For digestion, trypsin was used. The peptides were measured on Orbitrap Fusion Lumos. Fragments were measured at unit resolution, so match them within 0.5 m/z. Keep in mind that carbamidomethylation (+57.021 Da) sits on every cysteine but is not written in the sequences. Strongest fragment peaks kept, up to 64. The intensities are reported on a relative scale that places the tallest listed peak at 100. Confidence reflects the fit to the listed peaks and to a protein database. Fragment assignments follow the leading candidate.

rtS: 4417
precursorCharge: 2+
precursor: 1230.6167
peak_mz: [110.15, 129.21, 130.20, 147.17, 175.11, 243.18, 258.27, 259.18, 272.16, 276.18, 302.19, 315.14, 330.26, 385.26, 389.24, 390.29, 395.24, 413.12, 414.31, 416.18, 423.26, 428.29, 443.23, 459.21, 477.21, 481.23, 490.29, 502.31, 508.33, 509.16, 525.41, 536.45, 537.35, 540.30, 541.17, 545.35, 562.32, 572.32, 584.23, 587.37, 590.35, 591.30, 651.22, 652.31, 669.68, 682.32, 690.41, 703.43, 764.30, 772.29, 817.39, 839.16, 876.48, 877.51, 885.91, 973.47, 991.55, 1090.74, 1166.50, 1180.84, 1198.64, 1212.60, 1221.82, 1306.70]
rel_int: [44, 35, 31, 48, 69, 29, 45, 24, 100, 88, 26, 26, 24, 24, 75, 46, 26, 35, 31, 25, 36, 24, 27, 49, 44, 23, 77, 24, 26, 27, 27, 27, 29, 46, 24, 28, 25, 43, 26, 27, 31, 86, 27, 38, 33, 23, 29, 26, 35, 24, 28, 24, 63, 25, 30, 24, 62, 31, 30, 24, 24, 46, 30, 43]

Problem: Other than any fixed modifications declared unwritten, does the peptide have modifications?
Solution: Reportable modification: yes; oxidation on M1.

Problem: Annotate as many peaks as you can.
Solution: 147.17 is y(1) +K; 389.24 is y(3) +LE; 490.29 is y(4) +T; 591.30 is y(5) +T; 690.41 is y(6) +V; 876.48 is y(8) +GE; 991.55 is y(9) +D; 1306.70 is y(12) +TTI; 477.21 is b(4); 590.35 is b(5) +L; 817.39 is b(7) +LN; 885.91 is b(16)(2+); 129.21 is y(1)-H2O; 973.47 is y(9)-H2O; 459.21 is b(4)-H2O; 572.32 is b(5)-H2O; 562.32 is a(5); 276.18 is y(2) or b(2); 703.43 is b(6) or y(13)(2+); 1221.82 is precursor-H2O(2+); 110.15 is immonium H; 877.51 is y(8) isotope

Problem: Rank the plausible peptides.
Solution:
  M(ox)QNSLLNTHVTTIDGEVTTLEK (0.99)

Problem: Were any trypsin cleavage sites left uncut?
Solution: None.

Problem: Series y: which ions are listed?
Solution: y1, y3, y4, y5, y6, y8, y9 and y12.

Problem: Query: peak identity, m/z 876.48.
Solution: What appears at m/z 876.48 is y(8), namely the last 8 residues (GEVTTLEK), charge 1+.